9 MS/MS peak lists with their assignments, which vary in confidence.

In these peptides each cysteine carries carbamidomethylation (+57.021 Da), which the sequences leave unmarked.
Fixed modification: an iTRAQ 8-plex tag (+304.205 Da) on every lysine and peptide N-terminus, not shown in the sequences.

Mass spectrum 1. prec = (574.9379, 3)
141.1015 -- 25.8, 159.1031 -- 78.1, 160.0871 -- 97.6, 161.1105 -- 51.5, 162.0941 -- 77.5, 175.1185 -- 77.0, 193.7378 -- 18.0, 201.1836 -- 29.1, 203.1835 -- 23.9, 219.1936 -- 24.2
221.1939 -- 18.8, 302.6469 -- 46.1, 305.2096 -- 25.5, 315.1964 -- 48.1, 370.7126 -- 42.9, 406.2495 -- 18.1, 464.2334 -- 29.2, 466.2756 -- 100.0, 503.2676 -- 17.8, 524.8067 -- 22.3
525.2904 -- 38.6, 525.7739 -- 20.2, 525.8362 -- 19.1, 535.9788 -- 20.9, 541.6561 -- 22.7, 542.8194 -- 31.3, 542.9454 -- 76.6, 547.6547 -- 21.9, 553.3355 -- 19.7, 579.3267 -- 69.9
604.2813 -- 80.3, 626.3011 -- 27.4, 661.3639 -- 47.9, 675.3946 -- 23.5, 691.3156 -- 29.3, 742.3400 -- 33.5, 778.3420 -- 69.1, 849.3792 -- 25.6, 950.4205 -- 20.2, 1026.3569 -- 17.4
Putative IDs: {"TTS[+79.9663]VTASSPCATR": "low", "TT[+79.9663]SVTASSPCATR": "low"}
Too few site-determining ions to place the modification firmly.
Annotated peaks, assuming the first: 175.1185 y1; 302.6469 y5 2+; 305.2096 whole tag; 406.2495 b1; 604.2813 y5; 675.3946 b4-H3PO4; 691.3156 y6; 778.3420 y7; 849.3792 y8; 950.4205 y9

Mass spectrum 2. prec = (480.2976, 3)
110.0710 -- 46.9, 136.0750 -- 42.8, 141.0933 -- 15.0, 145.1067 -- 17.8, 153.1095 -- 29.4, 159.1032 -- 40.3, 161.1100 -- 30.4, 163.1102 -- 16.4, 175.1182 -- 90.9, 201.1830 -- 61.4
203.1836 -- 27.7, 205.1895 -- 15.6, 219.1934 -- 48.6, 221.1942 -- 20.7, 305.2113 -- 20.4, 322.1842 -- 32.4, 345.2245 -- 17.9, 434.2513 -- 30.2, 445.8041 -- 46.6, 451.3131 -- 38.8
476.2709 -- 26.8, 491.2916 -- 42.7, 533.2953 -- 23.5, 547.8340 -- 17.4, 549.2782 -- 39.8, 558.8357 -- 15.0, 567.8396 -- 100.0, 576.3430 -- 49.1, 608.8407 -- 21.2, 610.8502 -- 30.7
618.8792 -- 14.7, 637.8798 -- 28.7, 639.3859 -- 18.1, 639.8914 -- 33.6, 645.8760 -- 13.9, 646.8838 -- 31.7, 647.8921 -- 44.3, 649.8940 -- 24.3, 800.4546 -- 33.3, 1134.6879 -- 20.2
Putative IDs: {"EDKLGIR": "very high"}
Annotated peaks: 175.1182 y1; 305.2113 whole tag; 345.2245 y3; 434.2513 b1; 445.8041 y5 2+; 491.2916 b3 2+; 547.8340 b4 2+; 549.2782 b2; 576.3430 b5 2+

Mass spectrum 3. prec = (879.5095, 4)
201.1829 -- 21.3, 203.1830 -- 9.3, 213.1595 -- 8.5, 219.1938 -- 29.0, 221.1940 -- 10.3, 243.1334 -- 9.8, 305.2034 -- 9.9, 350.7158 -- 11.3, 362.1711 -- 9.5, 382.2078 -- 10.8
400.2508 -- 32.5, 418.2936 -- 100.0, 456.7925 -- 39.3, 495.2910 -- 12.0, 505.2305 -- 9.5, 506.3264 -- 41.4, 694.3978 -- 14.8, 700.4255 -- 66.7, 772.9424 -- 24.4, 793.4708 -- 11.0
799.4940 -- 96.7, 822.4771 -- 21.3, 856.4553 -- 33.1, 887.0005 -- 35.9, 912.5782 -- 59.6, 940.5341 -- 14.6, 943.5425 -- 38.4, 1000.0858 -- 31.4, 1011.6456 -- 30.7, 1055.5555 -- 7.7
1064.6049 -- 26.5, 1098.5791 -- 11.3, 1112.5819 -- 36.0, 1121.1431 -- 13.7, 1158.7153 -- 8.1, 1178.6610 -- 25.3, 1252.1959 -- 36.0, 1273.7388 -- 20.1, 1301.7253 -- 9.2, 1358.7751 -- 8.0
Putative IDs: {"IPGGAVLVFDLELLEVKGDFVKDQ selected as M+1": "very high"}
Annotated peaks: 213.1595 int. VL; 243.1334 int. LE; 362.1711 int. VFD; 382.2078 int. PGGAV; 418.2936 b1; 495.2910 int. PGGAVL; 505.2305 int. FDLE; 694.3978 y3; 700.4255 b5; 772.9424 y8 2+; 793.4708 y4; 799.4940 b6; 822.4771 y9 2+; 887.0005 y10 2+; 912.5782 b7; 940.5341 y5; 943.5425 y11 2+; 1000.0858 y12 2+; 1011.6456 b8; 1055.5555 y6; 1064.6049 y13 2+; 1112.5819 y7; 1121.1431 y14 2+; 1158.7153 b9; 1178.6610 y15 2+; 1252.1959 y16 2+; 1273.7388 b10; 1301.7253 y17 2+

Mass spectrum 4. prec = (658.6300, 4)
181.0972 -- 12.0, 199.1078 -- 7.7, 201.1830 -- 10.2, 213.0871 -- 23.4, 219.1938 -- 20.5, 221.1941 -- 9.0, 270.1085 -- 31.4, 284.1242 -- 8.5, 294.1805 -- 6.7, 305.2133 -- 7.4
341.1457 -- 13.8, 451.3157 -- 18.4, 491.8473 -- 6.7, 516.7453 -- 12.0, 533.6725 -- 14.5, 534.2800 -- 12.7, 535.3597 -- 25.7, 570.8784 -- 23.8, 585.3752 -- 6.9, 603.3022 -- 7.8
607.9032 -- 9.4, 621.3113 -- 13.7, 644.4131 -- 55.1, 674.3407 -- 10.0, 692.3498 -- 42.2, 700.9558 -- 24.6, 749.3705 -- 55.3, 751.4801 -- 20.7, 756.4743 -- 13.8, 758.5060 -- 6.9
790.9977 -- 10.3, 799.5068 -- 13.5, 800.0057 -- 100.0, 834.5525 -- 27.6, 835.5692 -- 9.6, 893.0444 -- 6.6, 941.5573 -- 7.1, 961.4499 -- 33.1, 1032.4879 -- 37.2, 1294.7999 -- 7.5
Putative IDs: {"GGDSAGPDAPTIFASVKK selected as M+1": "very high"}
Annotated peaks: 181.0972 int. PT-H2O; 199.1078 int. PT; 213.0871 int. PD; 270.1085 int. GPD; 284.1242 int. PDA; 305.2133 whole tag; 341.1457 int. AGPD; 451.3157 y1; 491.8473 y3 2+; 533.6725 y9 3+; 534.2800 b3; 535.3597 y4 2+; 570.8784 y5 2+; 603.3022 b4-H2O; 621.3113 b4; 644.4131 y6 2+; 674.3407 b5-H2O; 692.3498 b5; 700.9558 y7 2+; 749.3705 b6; 751.4801 y8 2+; 790.9977 y9-H2O 2+; 800.0057 y9 2+; 893.0444 y11 2+; 941.5573 y12 2+; 961.4499 b8; 1032.4879 b9

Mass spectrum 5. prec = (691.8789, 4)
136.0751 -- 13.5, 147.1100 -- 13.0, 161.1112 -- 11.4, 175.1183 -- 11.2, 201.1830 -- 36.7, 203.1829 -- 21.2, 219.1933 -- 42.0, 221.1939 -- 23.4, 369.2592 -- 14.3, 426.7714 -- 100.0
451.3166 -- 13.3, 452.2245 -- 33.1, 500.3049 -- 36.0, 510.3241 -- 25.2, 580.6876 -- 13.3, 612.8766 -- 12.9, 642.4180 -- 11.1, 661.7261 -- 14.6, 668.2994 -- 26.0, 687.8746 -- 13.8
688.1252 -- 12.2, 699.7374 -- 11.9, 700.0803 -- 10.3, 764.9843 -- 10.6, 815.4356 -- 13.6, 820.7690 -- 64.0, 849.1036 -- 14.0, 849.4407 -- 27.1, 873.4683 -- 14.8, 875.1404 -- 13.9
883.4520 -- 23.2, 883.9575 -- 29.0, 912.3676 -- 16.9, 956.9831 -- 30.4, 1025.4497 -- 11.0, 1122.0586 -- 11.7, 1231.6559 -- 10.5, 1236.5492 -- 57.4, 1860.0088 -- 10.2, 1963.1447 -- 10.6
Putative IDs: {"KDFPKPNLEDTDNYR": "very high"}
Annotated peaks: 136.0751 immonium Y; 175.1183 y1; 369.2592 b1 2+; 426.7714 b2 2+; 452.2245 y3; 500.3049 b3 2+; 510.3241 b5 3+; 580.6876 b7 3+; 668.2994 y5; 699.7374 b10 3+; 700.0803 b10 3+ 13C; 764.9843 b5 2+; 883.4520 y12 2+; 883.9575 y12 2+ 13C; 912.3676 y7; 956.9831 y13 2+; 1025.4497 y8; 1236.5492 y10

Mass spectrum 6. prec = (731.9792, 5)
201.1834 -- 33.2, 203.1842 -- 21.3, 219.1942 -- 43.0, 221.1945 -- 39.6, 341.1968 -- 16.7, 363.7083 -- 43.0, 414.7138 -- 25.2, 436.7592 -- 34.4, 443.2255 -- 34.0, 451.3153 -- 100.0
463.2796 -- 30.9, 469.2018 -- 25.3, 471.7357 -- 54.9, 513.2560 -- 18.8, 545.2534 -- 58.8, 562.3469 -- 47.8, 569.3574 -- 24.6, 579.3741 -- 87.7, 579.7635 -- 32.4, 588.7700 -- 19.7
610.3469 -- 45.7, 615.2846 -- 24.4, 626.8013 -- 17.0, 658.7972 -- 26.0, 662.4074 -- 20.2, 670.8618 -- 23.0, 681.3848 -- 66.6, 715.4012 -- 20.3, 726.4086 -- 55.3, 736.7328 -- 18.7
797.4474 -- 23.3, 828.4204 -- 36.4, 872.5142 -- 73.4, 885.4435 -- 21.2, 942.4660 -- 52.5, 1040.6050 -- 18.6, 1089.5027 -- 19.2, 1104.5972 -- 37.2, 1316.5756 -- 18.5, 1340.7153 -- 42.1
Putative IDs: none found

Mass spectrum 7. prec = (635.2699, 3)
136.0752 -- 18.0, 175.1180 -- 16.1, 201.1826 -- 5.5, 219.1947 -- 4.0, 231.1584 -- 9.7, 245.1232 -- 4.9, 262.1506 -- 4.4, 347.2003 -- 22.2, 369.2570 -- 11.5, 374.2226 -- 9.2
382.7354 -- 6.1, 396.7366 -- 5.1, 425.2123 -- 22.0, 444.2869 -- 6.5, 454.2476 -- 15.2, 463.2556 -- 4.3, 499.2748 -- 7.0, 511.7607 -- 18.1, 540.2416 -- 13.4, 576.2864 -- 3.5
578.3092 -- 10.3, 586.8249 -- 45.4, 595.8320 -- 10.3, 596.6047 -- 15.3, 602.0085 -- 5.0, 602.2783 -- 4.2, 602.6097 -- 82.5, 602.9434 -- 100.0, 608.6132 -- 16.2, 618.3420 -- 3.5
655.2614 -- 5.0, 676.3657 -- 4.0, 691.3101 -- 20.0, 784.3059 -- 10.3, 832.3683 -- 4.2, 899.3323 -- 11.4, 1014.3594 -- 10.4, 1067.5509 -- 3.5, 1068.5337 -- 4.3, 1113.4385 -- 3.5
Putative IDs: {"RYS[+79.9663]VDDEDDYSR": "very high"}
Annotated peaks: 136.0752 immonium Y; 175.1180 y1; 231.1584 b1 2+; 245.1232 y2-NH3; 262.1506 y2; 347.2003 b3-H3PO4 2+; 396.7366 b4-H3PO4 2+; 425.2123 y3; 454.2476 b5-H3PO4 2+; 511.7607 b6-H3PO4 2+; 540.2416 y4; 576.2864 b7-H3PO4 2+; 602.6097 parent-H3PO4 3+; 602.9434 parent-H3PO4 3+ 13C; 655.2614 y5; 691.3101 b9-H3PO4 2+; 784.3059 y6; 899.3323 y7; 1014.3594 y8; 1113.4385 y9

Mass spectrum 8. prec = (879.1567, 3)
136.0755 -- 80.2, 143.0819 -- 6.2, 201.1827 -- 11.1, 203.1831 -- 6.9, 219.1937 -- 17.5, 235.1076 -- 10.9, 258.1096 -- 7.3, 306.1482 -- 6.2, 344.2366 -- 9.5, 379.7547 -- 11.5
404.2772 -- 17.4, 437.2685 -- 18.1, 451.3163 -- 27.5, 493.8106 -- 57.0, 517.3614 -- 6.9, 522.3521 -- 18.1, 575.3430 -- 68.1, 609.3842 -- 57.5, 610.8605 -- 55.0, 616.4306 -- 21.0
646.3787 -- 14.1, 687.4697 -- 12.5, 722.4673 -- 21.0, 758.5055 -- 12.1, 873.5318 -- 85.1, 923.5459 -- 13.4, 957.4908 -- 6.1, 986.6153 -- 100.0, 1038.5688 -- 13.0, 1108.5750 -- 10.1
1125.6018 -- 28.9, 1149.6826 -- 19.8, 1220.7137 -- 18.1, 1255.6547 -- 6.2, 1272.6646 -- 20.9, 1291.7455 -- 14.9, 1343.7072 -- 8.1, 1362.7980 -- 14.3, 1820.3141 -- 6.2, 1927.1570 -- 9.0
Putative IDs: {"VLVAADLYAAAFSDNSISAK selected as M+1": "very high"}
Annotated peaks: 136.0755 immonium Y; 143.0819 int. AA; 235.1076 int. YA; 258.1096 int. AAD; 306.1482 int. YAA; 404.2772 b1; 451.3163 y1; 517.3614 b2; 522.3521 y2; 609.3842 y3; 616.4306 b3; 687.4697 b4; 722.4673 y4; 758.5055 b5; 873.5318 b6; 923.5459 y6; 986.6153 b7; 1038.5688 y7; 1108.5750 y8-NH3; 1125.6018 y8; 1149.6826 b8; 1220.7137 b9; 1272.6646 y9; 1291.7455 b10; 1343.7072 y10; 1362.7980 b11

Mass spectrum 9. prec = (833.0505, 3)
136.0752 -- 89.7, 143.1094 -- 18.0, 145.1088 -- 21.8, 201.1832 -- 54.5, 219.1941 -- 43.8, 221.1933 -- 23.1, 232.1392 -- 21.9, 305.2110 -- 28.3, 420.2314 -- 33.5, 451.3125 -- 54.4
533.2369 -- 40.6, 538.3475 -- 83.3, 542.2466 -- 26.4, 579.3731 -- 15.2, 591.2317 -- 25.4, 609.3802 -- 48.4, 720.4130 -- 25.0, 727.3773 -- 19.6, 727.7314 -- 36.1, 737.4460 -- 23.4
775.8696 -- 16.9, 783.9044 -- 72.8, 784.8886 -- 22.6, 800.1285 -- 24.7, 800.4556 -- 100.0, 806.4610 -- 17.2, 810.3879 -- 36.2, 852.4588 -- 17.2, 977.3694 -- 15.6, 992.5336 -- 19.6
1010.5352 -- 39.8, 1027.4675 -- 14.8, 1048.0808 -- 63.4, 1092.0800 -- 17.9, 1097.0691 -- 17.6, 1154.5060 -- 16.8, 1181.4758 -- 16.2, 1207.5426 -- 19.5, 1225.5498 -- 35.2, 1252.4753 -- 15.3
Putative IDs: none found

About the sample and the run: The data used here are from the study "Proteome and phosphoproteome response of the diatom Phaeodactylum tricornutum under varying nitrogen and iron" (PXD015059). The sample was obtained from Phaeodactylum tricornutum. Instrument used: LTQ Orbitrap Velos.